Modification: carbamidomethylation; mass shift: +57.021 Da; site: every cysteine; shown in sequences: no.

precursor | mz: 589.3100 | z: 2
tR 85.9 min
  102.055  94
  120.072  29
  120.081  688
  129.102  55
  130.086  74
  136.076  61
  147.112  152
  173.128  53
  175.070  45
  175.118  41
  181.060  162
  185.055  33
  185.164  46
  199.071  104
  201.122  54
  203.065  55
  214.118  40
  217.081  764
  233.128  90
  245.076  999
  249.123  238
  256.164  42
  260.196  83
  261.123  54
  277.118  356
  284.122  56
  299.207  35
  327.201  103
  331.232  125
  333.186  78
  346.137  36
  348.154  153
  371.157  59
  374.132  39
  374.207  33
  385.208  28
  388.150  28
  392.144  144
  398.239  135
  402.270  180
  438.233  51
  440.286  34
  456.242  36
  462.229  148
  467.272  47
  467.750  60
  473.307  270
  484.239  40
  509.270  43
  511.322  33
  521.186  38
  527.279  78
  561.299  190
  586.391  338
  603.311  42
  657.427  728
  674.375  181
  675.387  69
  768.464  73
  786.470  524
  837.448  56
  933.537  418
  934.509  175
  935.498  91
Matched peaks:
102.06  imm. E
120.08  imm. F
129.10  y1-18
130.09  y1-17
147.11  y1
214.12  internal AAA
217.08  a2
245.08  b2
249.12  internal EF-28
256.16  internal ALA
260.20  y2
277.12  internal EF
327.20  internal ALAA
331.23  y3
348.15  internal FEA
374.13  b3-18
385.21  internal EALA
392.14  b3
402.27  y4
467.27  y9^2
473.31  y5
521.19  b4
586.39  y6
657.43  y7
768.46  y8-18
786.47  y8
933.54  y9
Shortlist:
- DEFEALAAAIK (99%)
Mass error: +2.4 ppm
Share of listed intensity explained: 72%
Cleavages seen: 9 of 10
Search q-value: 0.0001
Neutral mass: 1176.605 Da

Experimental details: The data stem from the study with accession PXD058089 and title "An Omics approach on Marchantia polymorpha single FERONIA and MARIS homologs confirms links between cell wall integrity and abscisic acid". The sample is from Marchantia polymorpha. Sample details: run type: fraction series; material: thallus with rhizoids; pooled conditions: Tak-1, Tak-2, Mpfer-1, Mpmri-1; extract: strong cation exchange fractionation; fraction: SCX fraction 5. Digest: trypsin. How were the spectra acquired? On Q Exactive Plus, using HCD.